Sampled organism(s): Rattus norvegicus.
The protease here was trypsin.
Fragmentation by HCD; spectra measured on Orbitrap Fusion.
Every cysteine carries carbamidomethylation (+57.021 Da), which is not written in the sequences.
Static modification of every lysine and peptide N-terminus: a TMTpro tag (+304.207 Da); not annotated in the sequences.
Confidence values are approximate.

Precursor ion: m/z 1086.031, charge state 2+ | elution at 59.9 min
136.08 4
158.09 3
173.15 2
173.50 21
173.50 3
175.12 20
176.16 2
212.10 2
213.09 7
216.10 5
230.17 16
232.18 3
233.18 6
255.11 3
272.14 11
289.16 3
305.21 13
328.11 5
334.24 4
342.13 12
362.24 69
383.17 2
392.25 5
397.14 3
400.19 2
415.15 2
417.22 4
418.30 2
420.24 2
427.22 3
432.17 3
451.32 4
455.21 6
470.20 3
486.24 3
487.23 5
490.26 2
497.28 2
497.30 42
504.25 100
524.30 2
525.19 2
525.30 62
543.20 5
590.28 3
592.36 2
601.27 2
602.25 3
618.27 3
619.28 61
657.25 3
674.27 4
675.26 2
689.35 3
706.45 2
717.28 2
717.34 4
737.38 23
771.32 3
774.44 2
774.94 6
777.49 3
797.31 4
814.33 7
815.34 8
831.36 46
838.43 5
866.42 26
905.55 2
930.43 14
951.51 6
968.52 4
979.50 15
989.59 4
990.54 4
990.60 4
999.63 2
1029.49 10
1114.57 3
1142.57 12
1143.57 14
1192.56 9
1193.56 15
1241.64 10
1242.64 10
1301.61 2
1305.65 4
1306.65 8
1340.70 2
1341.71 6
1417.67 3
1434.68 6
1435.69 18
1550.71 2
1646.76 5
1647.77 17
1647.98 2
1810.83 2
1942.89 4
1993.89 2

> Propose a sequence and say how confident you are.
1. GYPDEIYVVPDDSQNR, probability 99%

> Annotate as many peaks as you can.
136.08 [imm. Y] | 158.09 [y1-17] | 175.12 [y1] | 213.09 [internal PD] | 216.10 [internal SQ] | 272.14 [y2-17] | 289.16 [y2] | 305.21 [whole tag] | 328.11 [internal PDD] | 334.24 [a1] | 342.13 [internal PDE] | 362.24 [b1] | 400.19 [y3-17] | 415.15 [internal PDDS] | 417.22 [y3] | 455.21 [internal PDEI] | 486.24 [y4-18] | 487.23 [y4-17] | 497.30 [a2] | 504.25 [y4] | 525.30 [b2] | 543.20 [internal PDDSQ] | 601.27 [y5-18] | 602.25 [y5-17] | 618.27 [internal PDEIY] | 619.28 [y5] | 657.25 [internal PDDSQN] | 717.28 [y6-17] | 717.34 [internal PDEIYV] | 737.38 [b4] | 814.33 [y7-17] | 831.36 [y7] | 838.43 [a5] | 866.42 [b5] | 930.43 [y8] | 951.51 [a6] | 979.50 [b6] | 1029.49 [y9] | 1114.57 [a7] | 1142.57 [b7] | 1143.57 [b7 M+1] | 1192.56 [y10] | 1241.64 [b8] | 1242.64 [b8 M+1] | 1305.65 [y11] | 1340.70 [b9] | 1434.68 [y12] | 1646.76 [y14]

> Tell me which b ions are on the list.
b1, b2, b4, b5, b6, b7, b8 and b9.